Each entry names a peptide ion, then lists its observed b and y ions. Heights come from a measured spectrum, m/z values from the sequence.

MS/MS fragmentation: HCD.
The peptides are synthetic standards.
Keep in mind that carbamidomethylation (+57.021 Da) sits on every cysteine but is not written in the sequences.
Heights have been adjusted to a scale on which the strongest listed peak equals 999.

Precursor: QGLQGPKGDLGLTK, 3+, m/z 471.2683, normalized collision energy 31
147.11 | 349 (y1); 186.09 | 35 (b2); 248.16 | 437 (y2); 266.18 | 11 (y5^2);
299.17 | 201 (b3); 361.24 | 47 (y3); 416.25 | 78 (y8^2); 418.27 | 270 (y4);
464.78 | 139 (y9^2); 493.29 | 999 (y10^2); 526.28 | 12 (b11^2); 531.35 | 269 (y5);
557.32 | 157 (y11^2); 581.30 | 11 (b6); 613.86 | 119 (y12^2); 633.35 | 14 (b13^2);
642.37 | 239 (y13^2); 646.38 | 62 (y6); 703.40 | 439 (y7); 831.49 | 124 (y8);
928.55 | 43 (y9); 985.57 | 56 (y10)

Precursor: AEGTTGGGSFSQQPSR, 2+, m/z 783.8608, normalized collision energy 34
175.12 | 155 (y1); 201.09 | 308 (b2); 258.11 | 144 (b3); 359.16 | 84 (b4);
359.20 | 854 (y3); 487.26 | 244 (y4); 615.32 | 144 (y5); 702.35 | 333 (y6);
849.42 | 315 (y7); 936.45 | 266 (y8); 993.47 | 336 (y9); 1050.50 | 504 (y10);
1107.52 | 999 (y11); 1208.57 | 672 (y12); 1366.63 | 100 (y14)

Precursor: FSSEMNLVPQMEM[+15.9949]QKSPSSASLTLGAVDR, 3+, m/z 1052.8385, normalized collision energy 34
175.12 | 453 (y1); 235.11 | 83 (b2); 290.15 | 79 (y2); 389.21 | 79 (y3);
451.18 | 117 (b4); 460.25 | 57 (y4); 517.27 | 280 (y5); 582.22 | 54 (b5);
630.36 | 164 (y6); 696.27 | 55 (b6); 731.40 | 229 (y7); 744.90 | 40 (y15^2);
809.35 | 176 (b7); 844.49 | 100 (y8); 908.42 | 110 (b8); 931.52 | 194 (y9);
1002.56 | 129 (y10); 1012.49 | 80 (y19^2); 1076.52 | 83 (y20^2); 1089.59 | 111 (y11);
1125.05 | 537 (y21^2); 1176.62 | 72 (y12); 1273.67 | 999 (y13); 1360.71 | 655 (y14);
1488.80 | 178 (y15); 1616.86 | 69 (y16)

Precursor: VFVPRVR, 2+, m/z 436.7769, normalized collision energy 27
175.12 | 292 (y1); 247.14 | 999 (b2); 264.17 | 333 (y4^2); 274.19 | 33 (y2);
313.71 | 277 (y5^2); 346.21 | 79 (b3); 387.24 | 300 (y6^2); 430.29 | 18 (y3);
527.34 | 780 (y4); 599.37 | 76 (b5); 626.41 | 286 (y5); 698.43 | 111 (b6);
773.48 | 114 (y6)

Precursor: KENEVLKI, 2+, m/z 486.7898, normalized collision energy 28
132.10 | 165 (y1); 258.14 | 34 (b2); 260.20 | 497 (y2); 300.65 | 12 (b5^2);
372.19 | 22 (b3); 373.28 | 118 (y3); 421.24 | 48 (b7^2); 472.35 | 56 (y4);
501.23 | 106 (b4); 600.30 | 279 (b5); 601.39 | 18 (y5); 713.38 | 999 (b6);
715.43 | 133 (y6); 841.48 | 170 (b7); 844.48 | 218 (y7)

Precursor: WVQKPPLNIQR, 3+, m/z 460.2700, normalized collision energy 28
175.12 | 73 (y1); 271.66 | 31 (b4^2); 286.15 | 150 (b2); 303.18 | 81 (y2);
320.18 | 24 (b5^2); 368.71 | 59 (b6^2); 370.72 | 45 (y6^2); 414.21 | 23 (b3);
416.26 | 97 (y3); 419.25 | 884 (y7^2); 483.30 | 314 (y8^2); 530.30 | 296 (y4);
538.82 | 517 (b9^2); 547.33 | 163 (y9^2); 596.86 | 369 (y10^2); 639.36 | 20 (b5);
643.39 | 51 (y5); 740.44 | 180 (y6); 837.49 | 999 (y7); 965.59 | 71 (y8)